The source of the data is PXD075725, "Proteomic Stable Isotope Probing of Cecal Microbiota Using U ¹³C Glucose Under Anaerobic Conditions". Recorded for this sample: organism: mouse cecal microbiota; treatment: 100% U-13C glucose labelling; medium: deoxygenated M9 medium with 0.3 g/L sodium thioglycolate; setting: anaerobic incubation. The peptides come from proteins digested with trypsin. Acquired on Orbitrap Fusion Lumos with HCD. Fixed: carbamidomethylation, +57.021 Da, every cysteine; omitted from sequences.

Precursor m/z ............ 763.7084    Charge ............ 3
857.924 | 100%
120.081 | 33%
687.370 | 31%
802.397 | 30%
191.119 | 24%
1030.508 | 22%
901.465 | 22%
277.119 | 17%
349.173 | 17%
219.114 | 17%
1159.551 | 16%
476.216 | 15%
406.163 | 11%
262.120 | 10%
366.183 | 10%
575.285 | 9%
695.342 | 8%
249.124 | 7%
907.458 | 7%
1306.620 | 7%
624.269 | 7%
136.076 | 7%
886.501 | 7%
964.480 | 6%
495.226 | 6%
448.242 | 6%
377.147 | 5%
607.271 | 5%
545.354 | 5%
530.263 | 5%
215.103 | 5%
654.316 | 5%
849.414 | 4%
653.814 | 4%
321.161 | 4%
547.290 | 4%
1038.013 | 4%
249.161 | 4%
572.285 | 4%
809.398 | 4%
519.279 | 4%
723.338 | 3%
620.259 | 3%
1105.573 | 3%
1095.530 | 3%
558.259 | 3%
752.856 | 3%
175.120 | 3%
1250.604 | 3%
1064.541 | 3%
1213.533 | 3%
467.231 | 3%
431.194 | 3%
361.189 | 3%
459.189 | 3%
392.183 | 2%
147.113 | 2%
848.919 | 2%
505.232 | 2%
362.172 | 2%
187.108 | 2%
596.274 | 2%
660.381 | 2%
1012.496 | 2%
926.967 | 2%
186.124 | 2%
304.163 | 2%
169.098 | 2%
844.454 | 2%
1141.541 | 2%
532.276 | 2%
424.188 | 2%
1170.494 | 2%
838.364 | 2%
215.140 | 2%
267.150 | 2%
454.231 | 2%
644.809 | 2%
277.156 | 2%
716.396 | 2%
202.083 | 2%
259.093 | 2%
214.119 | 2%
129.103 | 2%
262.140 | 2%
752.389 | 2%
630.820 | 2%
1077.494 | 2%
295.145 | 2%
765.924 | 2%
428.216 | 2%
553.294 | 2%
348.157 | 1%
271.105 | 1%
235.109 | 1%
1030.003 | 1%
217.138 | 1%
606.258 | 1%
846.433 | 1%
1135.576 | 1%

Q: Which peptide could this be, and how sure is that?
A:
#1 VDFNVPLDENGNVTDDTRIR: confident, 99%

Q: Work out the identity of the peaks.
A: 120.081 (immonium F); 175.120 (y1); 187.108 (a2); 215.103 (b2); 361.189 (int(FNV)); 362.172 (b3); 377.147 (int(DFN)); 459.189 (b4-NH3); 476.216 (b4); 545.354 (y4); 547.290 (a5); 558.259 (b5-NH3); 575.285 (b5); 630.820 (y11(2+)); 660.381 (y5); 695.342 (y12(2+)); 752.856 (y13(2+)); 809.398 (y14(2+)); 848.919 (y15-H2O(2+)); 849.414 (y15-NH3(2+)); 857.924 (y15(2+)); 907.458 (y16(2+)); 964.480 (y17(2+)); 1038.013 (y18(2+)); 1095.530 (y19(2+))

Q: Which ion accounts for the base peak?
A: The signal at m/z 857.924 corresponds to y15(2+), namely the last 15 residues (PLDENGNVTDDTRIR), charge 2+.

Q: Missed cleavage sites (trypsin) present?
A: Number missed: 1, directly after R18.

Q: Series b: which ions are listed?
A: b2, b3, b4 and b5.

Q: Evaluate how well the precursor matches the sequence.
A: theoretical_mz=763.7084; error=0.0 ppm.